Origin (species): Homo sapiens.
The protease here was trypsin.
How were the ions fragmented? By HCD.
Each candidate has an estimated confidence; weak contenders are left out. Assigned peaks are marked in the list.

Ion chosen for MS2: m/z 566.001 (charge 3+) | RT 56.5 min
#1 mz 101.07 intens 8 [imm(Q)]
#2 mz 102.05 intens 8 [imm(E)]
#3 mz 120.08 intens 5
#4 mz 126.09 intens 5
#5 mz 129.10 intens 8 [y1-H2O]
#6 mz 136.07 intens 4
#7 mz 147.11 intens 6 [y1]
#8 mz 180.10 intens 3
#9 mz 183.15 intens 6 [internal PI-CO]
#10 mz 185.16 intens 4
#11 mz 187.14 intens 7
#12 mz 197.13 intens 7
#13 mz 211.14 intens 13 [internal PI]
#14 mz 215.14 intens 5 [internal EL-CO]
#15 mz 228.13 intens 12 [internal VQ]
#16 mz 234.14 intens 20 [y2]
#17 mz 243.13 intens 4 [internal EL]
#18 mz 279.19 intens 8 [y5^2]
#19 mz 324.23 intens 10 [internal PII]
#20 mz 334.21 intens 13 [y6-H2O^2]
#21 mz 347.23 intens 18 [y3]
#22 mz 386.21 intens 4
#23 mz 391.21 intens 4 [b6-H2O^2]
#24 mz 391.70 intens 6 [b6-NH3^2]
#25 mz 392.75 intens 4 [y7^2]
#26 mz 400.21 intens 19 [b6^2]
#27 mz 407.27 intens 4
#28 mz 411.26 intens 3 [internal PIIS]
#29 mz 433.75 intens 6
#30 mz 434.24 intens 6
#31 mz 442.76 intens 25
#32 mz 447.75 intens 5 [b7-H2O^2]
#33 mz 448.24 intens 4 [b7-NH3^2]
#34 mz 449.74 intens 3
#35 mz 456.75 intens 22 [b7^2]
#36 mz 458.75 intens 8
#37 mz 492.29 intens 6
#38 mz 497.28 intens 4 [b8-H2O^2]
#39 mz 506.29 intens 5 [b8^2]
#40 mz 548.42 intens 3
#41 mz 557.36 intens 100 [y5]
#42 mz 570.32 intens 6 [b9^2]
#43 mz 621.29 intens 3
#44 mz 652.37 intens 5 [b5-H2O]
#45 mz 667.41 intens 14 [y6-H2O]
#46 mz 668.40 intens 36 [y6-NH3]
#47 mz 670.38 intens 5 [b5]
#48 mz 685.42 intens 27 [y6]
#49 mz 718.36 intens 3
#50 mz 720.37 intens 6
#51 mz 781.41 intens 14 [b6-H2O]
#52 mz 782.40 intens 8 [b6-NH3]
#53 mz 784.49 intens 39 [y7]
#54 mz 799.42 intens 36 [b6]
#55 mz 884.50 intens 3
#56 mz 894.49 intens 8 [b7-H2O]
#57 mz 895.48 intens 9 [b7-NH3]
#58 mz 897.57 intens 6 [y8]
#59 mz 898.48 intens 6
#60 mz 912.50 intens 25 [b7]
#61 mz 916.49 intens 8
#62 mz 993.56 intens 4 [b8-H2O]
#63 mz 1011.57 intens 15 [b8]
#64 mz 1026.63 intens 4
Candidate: [+42.0106]-KKELEEIVQPIISK (near certain)
Mods: acetylation on the N-terminus; Elemental formula: C77H134N18O24; Calculated monoisotopic mass: 1694.9818 Da; Order not fixed by the main ion series: K1-E5, P10-I11